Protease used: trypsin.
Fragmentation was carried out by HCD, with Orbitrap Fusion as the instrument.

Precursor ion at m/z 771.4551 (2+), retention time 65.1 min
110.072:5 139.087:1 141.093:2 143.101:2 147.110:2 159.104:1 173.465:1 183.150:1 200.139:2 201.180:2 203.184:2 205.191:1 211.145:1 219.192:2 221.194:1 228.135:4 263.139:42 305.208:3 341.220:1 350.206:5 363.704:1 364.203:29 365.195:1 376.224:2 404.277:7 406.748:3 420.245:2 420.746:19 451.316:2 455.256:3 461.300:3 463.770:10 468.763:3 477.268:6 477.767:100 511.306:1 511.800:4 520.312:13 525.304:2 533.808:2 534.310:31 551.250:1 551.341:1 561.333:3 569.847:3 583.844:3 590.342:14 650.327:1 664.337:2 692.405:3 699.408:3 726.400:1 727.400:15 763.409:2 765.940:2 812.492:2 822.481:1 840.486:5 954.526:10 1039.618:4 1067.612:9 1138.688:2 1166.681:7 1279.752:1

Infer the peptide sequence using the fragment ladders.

With m/z 771.4551 and charge 2+, the precursor has a neutral mass of 1540.896 Da.

b ladder as read from the N-terminus, with a proton (1.007) as the base:
b1 404.277: +403.270 = V with the terminal +304.21
b2 461.300: +57.023 = G
b3 590.342: +129.042 = E
b4 727.400: +137.058 = H
b5 840.486: +113.086 = L/I
b6 954.526: +114.040 = N
b7 1067.612: +113.086 = L/I
b8 1166.681: +99.069 = V
b9 1279.752: +113.071 = L/I
From the last b ion to the whole peptide (MH+, less water): 244.14 = possibly F + P, or L/I + M (order not shown)

Together the steps give [iTRAQ8plex]-VGEHLNLVL(244.14 Da), with each open stretch written as its mass. Each L may be isoleucine.

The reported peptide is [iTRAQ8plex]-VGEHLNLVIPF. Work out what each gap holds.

PF accounts for the 244.14 gap (calc. 244.121).
The whole peptide comes to 1540.892 Da, against 1540.896 measured.

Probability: 0.99
Annotation:
263.139 y2
376.224 y3
404.277 b1
461.300 b2
590.342 b3
727.400 b4
840.486 b5
420.746 b5^2+
954.526 b6
477.767 b6^2+
1067.612 b7
534.310 b7^2+
1166.681 b8
583.844 b8^2+
1279.752 b9
822.481 b5-H2O
468.763 b6-H2O^2+
525.304 b7-H2O^2+
699.408 a4
812.492 a5
1039.618 a7
1138.688 a8
183.150 int IP-CO
200.139 int LN-CO
211.145 int IP
228.135 int LN
110.072 immonium H